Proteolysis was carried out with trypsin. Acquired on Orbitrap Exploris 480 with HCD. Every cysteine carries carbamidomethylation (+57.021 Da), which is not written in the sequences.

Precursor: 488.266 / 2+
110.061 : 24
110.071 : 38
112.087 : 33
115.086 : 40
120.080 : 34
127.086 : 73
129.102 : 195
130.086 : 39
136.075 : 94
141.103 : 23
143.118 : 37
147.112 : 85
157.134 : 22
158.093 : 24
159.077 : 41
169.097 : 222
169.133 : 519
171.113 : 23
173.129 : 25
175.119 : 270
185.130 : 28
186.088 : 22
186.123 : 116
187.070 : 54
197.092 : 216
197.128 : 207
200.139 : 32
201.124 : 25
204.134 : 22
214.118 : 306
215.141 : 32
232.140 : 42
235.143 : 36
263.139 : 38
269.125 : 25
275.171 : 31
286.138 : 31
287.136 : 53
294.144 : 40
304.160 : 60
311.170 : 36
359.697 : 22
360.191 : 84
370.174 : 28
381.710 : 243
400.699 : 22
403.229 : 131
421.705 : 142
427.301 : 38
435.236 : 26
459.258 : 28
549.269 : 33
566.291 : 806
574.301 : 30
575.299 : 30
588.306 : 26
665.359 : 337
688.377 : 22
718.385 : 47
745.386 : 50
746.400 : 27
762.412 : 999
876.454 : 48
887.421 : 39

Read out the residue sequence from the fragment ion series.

Precursor record: m/z 488.266 | charge 2+ | neutral mass 974.517 Da.

Series: y; read from: C-terminus; start: water plus a proton (19.018):
y1 175.119: +156.101 = R
y2 304.160: +129.041 = E
y3 403.229: +99.069 = V
y4 566.291: +163.062 = Y
y5 665.359: +99.068 = V
y6 762.412: +97.053 = P
y7 876.454: +114.042 = N
MH+ exceeds the last y ion by 99.07, corresponding to V

The b series goes from the N-terminus, and its starting value is a proton (1.007):
b2 214.118: +213.111 = a gap consistent with G + R, or N + V
b3 311.170: +97.052 = P

Spectrum assigned to VNPVYVER (calc. 974.519 Da).

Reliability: very strong
Peak identities: immonium R-NH3 (112.087), immonium Y (136.075), y1-NH3+ (158.093), int(PV-CO) (169.133), y1+ (175.119), a2+ (186.123), b2-NH3+ (197.092), int(PV) (197.128), b2+ (214.118), int(VY-CO) (235.143), int(VY) (263.139), y2-NH3+ (287.136), b3-NH3+ (294.144), y2+ (304.160), b3+ (311.170), int(PVY) (360.191), y6++ (381.710), y3+ (403.229), int(PVYV) (459.258), y4-NH3+ (549.269), y4+ (566.291), y5+ (665.359), y6-NH3+ (745.386), y6+ (762.412), y7+ (876.454)